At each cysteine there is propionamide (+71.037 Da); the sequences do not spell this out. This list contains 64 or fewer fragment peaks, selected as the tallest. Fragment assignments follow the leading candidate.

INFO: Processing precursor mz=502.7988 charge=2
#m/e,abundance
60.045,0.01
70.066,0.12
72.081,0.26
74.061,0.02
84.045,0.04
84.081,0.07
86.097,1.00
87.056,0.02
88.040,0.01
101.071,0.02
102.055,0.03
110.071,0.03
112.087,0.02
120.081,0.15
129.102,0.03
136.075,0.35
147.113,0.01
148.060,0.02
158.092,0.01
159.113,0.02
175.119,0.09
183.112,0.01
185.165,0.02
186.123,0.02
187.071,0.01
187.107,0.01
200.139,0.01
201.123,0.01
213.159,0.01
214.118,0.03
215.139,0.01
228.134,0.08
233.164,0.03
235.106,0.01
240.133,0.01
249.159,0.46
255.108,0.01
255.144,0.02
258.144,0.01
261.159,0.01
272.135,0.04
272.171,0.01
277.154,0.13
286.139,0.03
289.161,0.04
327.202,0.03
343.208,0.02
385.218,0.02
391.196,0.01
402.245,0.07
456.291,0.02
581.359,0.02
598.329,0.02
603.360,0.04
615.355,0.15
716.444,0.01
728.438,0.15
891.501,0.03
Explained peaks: 175.119: y1 | 289.161: y2 | 402.245: y3 | 615.355: y5 | 728.438: y6 | 891.501: y7 | 277.154: b2 | 158.092: y1-NH3 | 272.135: y2-NH3 | 385.218: y3-NH3 | 598.329: y5-NH3 | 249.159: a2 | 185.165: int VL-CO | 186.123: int NV-CO | 200.139: int LN-CO | 213.159: int VL | 214.118: int NV | 228.134: int LN | 327.202: int LNV | 391.196: int YLN | 72.081: imm. V | 86.097: imm. L/I | 87.056: imm. N | 112.087: imm. R-NH3 | 136.075: imm. Y
Assignment: LYLNVLNR (near certain, 99%)
From protein: Mitochondrial-processing peptidase subunit alpha (PMPCA, Q10713) | Protein positions: 363-370 | Residues whose order the peaks leave open: N4-V5

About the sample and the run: Source species: Homo sapiens. Protein digestion was performed with trypsin. Fragmentation was carried out by HCD, with Q Exactive HF as the instrument.